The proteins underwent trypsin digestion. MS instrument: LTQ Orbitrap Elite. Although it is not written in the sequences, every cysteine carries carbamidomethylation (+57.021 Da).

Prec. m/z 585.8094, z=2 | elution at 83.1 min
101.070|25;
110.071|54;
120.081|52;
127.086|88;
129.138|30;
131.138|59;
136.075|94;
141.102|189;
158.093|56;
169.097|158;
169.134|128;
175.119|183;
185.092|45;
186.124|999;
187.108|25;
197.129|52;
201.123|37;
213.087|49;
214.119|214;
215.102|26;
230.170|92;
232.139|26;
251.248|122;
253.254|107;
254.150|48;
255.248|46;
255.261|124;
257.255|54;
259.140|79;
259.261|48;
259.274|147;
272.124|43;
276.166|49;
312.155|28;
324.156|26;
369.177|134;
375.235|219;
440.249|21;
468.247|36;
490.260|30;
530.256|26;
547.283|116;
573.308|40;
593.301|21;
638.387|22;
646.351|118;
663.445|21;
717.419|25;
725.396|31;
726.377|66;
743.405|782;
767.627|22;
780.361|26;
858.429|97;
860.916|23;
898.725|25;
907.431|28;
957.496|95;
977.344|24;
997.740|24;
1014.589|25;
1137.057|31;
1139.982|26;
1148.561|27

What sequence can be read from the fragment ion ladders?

The precursor ion (m/z 585.8094, charge 2+) has a neutral mass of 1169.604 Da.

y-ion ladder, read starting at the C-terminus, from H2O plus a proton (19.018):
y1 175.119: +156.101 = R
y2 276.166: +101.047 = T
y3 375.235: +99.069 = V
y4 490.260: +115.025 = D
y5 547.283: +57.023 = G
y6 646.351: +99.068 = V
y7 743.405: +97.054 = P
y8 858.429: +115.024 = D
y9 957.496: +99.067 = V
Last y ion to whole peptide (MH+): 213.12 = a gap that could be G + R, or N + V

These steps get as far as [213.12 Da]VDPVGDVTR, leaving the gaps open.

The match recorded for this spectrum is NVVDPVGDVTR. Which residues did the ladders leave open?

213.12: NV, 213.111 by calculation
Calculated mass 1169.604 Da; observed 1169.604 Da.

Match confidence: 99%
Annotation:
186.12,a2
743.41,y7
375.24,y3
214.12,b2
175.12,y1
369.18,int DPVG
169.13,int PV-CO
646.35,y6
547.28,y5
858.43,y8
957.50,y9
259.14,y2-NH3
726.38,y7-NH3
158.09,y1-NH3
197.13,int PV
276.17,y2
213.09,int DP
254.15,int PVG
185.09,int DP-CO
272.12,int VGD
201.12,int VT
468.25,int PVGDV
725.40,y7-H2O
490.26,y4
312.16,int VDP
215.10,int VD
530.26,y5-NH3
187.11,int VD-CO